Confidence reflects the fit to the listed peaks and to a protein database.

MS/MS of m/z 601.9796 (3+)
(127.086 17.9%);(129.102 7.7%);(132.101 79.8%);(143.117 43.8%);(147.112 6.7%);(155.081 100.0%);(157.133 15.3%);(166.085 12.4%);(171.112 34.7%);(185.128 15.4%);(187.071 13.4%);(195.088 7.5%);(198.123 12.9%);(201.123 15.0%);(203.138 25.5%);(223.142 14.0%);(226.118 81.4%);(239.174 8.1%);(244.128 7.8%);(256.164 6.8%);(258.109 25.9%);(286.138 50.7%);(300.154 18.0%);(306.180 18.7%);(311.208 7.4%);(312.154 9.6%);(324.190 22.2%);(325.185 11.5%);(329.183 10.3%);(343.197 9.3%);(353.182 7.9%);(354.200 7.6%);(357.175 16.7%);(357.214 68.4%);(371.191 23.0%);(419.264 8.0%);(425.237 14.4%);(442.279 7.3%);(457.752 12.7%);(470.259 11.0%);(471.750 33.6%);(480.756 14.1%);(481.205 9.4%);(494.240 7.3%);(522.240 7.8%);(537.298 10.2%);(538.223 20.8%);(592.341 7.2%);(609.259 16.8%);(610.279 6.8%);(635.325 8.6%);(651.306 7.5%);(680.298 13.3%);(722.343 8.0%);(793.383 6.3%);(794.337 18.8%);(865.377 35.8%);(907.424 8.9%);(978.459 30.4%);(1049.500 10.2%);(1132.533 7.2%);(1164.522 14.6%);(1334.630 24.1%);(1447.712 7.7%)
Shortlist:
- VADALANAAGHLDDLPGAL (90%)
Theoretical neutral mass: 1802.9163 Da
Share of listed intensity explained: 45%
Bond coverage: 8 of 18
Stretches of unproven order: V1-A2, A6-D14, P16-G17
Peak annotations:
| m/z | ion |
|---|---|
| 132.101 | y1 +L |
| 203.138 | y2 +A |
| 357.214 | y4 +PG |
| 171.112 | b2 +VA |
| 286.138 | b3 +D |
| 357.175 | b4 +A |
| 470.259 | b5 +L |
| 1334.630 | b14 |
| 1447.712 | b15 +L |
| 185.128 | y2-H2O |
| 143.117 | a2 |
| 329.183 | a4 |
| 226.118 | internal PGA |
| 256.164 | internal ALA |
| 258.109 | internal ADA |
| 300.154 | internal DAL |
| 371.191 | internal ADAL |
| 481.205 | internal HLDD |

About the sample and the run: Peptides were generated by digestion with trypsin. Fragment ions were generated by HCD.